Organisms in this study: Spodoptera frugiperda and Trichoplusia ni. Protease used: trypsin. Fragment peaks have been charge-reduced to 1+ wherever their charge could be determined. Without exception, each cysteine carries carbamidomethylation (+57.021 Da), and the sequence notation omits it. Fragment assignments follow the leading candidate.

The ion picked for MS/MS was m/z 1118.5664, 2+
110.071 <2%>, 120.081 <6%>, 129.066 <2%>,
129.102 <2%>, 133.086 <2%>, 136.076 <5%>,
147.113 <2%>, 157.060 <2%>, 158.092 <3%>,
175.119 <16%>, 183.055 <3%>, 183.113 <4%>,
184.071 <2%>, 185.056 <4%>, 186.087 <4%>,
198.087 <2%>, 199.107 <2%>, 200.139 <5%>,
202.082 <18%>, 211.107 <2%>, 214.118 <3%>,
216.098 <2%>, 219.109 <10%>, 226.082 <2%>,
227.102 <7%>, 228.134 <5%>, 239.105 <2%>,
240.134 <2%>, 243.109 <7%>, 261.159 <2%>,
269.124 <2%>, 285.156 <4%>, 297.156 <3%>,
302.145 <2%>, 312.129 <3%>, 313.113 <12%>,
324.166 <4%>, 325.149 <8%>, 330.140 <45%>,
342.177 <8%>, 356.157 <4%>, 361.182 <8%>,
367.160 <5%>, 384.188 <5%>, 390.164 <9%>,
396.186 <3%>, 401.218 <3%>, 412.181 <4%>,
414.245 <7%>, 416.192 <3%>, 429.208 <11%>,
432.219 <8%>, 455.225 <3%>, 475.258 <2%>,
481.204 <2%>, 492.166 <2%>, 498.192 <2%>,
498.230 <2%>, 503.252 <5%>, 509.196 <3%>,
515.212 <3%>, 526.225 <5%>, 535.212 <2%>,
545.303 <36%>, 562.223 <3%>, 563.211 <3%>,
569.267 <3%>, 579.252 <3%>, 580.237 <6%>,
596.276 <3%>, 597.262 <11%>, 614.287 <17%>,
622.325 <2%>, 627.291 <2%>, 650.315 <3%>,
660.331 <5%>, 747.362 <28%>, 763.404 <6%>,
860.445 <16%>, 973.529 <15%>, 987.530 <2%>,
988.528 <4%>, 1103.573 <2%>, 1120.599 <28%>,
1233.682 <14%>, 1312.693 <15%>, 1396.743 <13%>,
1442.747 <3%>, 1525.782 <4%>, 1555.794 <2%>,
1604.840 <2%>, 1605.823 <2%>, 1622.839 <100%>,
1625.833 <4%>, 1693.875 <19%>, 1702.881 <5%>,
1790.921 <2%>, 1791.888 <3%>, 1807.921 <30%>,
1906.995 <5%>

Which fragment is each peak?
y1 = 175.12 | y3 = 361.18 | y4 = 432.22 | y5 = 545.30 | y6 = 660.33 | y7 = 747.36 | y8 = 860.45 | y9 = 973.53 | y10 = 1120.60 | y11 = 1233.68 | y12 = 1396.74 | y13 = 1525.78 | y13^2 = 763.40 | y14 = 1622.84 | y15 = 1693.88 | y16 = 1807.92 | y17 = 1907.00 | b2 = 202.08 | b3 = 330.14 | b4 = 429.21 | b6 = 614.29 | y1-NH3 = 158.09 | y10-NH3 = 1103.57 | y14-H2O = 1604.84 | y14-NH3 = 1605.82 | b2-H2O = 184.07 | b2-NH3 = 185.06 | b3-H2O = 312.13 | b3-NH3 = 313.11 | b4-NH3 = 412.18 | b5-NH3 = 526.23 | b6-H2O = 596.28 | b6-NH3 = 597.26 | a3 = 302.15 | internal AG = 129.07 | internal NA = 186.09 | internal PE-CO = 199.11 | internal QV-CO = 200.14 | internal VN = 214.12 | internal PE = 227.10 | internal QV = 228.13 | internal NQ = 243.11 | internal IF = 261.16 | internal VNA = 285.16 | internal NQV = 342.18 | internal PEY = 390.16 | internal PEYI = 503.25 | internal PEYIF = 650.32 | F immonium = 120.08 | Y immonium = 136.08

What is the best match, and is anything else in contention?
SNQVNAPEYIFLISDLAGER (0.99)